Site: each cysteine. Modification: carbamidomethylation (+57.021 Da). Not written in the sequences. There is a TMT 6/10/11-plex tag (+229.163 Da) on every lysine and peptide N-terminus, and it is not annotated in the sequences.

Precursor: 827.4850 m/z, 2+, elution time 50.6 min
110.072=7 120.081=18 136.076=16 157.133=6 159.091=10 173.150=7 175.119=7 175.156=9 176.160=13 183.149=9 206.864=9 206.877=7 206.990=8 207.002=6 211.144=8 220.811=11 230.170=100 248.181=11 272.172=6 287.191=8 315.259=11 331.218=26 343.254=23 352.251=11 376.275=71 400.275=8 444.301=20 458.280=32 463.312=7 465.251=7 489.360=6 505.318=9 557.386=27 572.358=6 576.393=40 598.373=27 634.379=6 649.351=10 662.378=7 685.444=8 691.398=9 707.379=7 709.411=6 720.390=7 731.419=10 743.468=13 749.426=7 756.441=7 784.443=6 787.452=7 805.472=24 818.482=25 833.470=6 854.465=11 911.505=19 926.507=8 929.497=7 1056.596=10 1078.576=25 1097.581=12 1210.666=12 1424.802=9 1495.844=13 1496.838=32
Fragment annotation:
376.275	y1 +K
463.312	y2 +S
576.393	y3 +L
911.505	y6 +PTD(+21.98)
1097.581	y7 +W
1210.666	y8 +L
662.378	y9(2+) +I
331.218	b1 +T
444.301	b2 +I
557.386	b3 +L
743.468	b4 +W
1078.576	b7 +PTD(+21.98)
818.482	p-H2O(2+)
159.091	imm. W
230.170	tag ion
Rank 1: TILWPTDLSK with a sodium ion in place of a proton (+21.982 Da); the site is not settled - 90%
Protein: Universal stress protein (DQK91_15740, A0A6P1ZDY6)
Taxon: Oceanidesulfovibrio marinus

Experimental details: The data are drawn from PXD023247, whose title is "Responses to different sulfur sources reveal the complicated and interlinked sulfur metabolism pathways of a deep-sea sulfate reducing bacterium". Source species: Oceanidesulfovibrio marinus. Sample conditions: run type: fraction series; strain: CS1; material: cells. Protease for the digest: trypsin. Instrument and fragmentation method: Q Exactive Plus, HCD.